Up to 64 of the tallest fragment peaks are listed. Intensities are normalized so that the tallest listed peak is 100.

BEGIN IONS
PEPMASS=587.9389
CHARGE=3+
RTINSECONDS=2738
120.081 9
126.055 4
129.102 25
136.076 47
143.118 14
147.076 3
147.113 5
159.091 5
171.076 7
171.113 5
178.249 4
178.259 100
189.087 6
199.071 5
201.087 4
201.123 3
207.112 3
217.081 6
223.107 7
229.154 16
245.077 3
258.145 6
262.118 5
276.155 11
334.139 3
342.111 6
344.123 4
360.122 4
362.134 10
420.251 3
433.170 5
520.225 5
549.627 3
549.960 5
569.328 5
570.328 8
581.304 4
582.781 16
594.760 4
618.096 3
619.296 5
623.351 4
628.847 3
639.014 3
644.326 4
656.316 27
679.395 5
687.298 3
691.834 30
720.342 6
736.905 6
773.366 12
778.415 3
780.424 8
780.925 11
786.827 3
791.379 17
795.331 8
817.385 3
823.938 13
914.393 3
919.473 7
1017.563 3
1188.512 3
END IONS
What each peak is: 120.081 is imm F; 129.102 is y1-H2O+; 136.076 is imm Y; 147.113 is y1+; 189.087 is a2+; 199.071 is b2-H2O+; 201.123 is internal-TV; 217.081 is b2+; 245.077 is internal-ED; 258.145 is y2-H2O+; 262.118 is internal-FN; 276.155 is y2+; 362.134 is b3-H2O+; 433.170 is b4-H2O+; 520.225 is y4+; 582.781 is y10++; 619.296 is y5+; 656.316 is y11++; 691.834 is y12++; 720.342 is y6+; 773.366 is y13++; 791.379 is y7+; 919.473 is y8+
Proposed peptide: ESYAFNMKATVEDEK, confident
PTMs: none; Elemental formula: C76H116N18O28S; Monoisotopic mass: 1760.7927 Da; Bonds covered: 11 of 14; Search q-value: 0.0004; From protein: Heat shock cognate 71 kDa protein (HSPA8, P11142); Protein positions: 543-557

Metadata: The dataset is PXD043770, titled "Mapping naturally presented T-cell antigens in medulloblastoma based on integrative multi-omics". organism=Homo sapiens. The sample: material: brain tumor tissue; clinical group: medulloblastoma; extract: HLA class II immunoprecipitation (Tü39 and L243). No protease digestion was performed before the peptides were measured. The spectra come from Orbitrap Fusion Lumos, and fragmentation was by HCD.